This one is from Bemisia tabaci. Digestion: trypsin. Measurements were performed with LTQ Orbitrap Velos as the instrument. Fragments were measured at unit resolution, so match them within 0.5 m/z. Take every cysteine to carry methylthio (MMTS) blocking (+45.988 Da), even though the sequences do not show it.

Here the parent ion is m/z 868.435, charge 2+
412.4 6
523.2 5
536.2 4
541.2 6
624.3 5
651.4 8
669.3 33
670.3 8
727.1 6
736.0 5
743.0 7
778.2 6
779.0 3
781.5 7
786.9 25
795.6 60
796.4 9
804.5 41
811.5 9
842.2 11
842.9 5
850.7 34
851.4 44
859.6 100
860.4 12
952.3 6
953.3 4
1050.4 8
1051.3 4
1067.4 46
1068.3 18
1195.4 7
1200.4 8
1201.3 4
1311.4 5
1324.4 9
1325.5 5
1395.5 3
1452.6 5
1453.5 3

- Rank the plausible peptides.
  NHRQPYGVDKEAGHK (prob. 99%)

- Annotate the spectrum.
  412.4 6 ?
523.2 5 y5-H2O
536.2 4 b4
541.2 6 y5
624.3 5 ?
651.4 8 y6-H2O
669.3 33 y6
670.3 8 y6 iso1
727.1 6 ?
736.0 5 ?
743.0 7 y13^2
778.2 6 b6-H2O
779.0 3 b6-H2O iso1
781.5 7 ?
786.9 25 ?
795.6 60 b14^2
796.4 9 ?
804.5 41 ?
811.5 9 y14^2
842.2 11 ?
842.9 5 ?
850.7 34 ?
851.4 44 ?
859.6 100 precursor-H2O^2
860.4 12 ?
952.3 6 b8
953.3 4 b8 iso1
1050.4 8 b9-NH3
1051.3 4 b9-NH3 iso1
1067.4 46 b9
1068.3 18 b9 iso1
1195.4 7 b10
1200.4 8 y11
1201.3 4 y11 iso1
1311.4 5 y12-NH3
1324.4 9 b11
1325.5 5 b11 iso1
1395.5 3 b12
1452.6 5 b13
1453.5 3 b13 iso1